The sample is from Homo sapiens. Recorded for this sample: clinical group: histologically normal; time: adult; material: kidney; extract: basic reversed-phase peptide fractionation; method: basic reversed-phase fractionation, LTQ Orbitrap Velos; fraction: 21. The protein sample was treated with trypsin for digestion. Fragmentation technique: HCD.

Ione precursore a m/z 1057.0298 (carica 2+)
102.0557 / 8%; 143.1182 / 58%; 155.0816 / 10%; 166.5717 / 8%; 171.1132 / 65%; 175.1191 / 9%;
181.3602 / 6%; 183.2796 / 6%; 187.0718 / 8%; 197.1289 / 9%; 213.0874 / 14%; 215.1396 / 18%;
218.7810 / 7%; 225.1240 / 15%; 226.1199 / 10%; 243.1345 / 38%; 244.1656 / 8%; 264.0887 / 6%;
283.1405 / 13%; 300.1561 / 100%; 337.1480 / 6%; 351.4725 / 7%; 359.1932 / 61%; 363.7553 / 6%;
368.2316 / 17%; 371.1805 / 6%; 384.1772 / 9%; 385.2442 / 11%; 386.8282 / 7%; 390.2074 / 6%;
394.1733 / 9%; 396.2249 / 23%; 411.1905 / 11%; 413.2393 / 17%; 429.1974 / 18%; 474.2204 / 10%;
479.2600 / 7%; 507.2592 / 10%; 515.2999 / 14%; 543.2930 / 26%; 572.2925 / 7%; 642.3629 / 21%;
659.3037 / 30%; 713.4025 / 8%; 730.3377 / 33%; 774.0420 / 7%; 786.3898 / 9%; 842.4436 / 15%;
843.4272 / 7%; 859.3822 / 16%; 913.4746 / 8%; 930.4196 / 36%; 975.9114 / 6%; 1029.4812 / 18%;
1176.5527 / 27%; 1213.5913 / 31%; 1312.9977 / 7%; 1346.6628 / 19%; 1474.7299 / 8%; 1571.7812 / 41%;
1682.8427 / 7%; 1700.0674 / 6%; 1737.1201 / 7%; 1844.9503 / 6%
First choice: GLELEPGAGLFVAQ(deam)AGGADPDK
Reliability: confident, 99%
Mods: deamidation on Q14; Chemical formula: C93H145N23O33; Calculated monoisotopic mass: 2112.0375 Da; Matched intensity: 69%; Cleavages seen: 14 of 21; Protein: Collagen alpha-1(XVIII) chain (COL18A1, P39060); Measured neutral mass: 2112.045 Da
Explained peaks:
102.0557: Imm-E
143.1182: a(2)
155.0816: PG internal
171.1132: b(2)
187.0718: AD internal
213.0874: DP internal
215.1396: LE-28 internal
225.1240: LE-18 internal
226.1199: PGA internal
243.1345: LE internal
283.1405: PGAG internal
300.1561: b(3)
359.1932: y(3)
385.2442: a(4)
396.2249: PGAGL internal
413.2393: b(4)
474.2204: y(4)
543.2930: PGAGLF internal
659.3037: y(7)
730.3377: y(8)
786.3898: y(17)^2
859.3822: y(9)
930.4196: y(10)
1029.4812: y(11)
1176.5527: y(12)
1346.6628: y(14)
1474.7299: y(16)
1571.7812: y(17)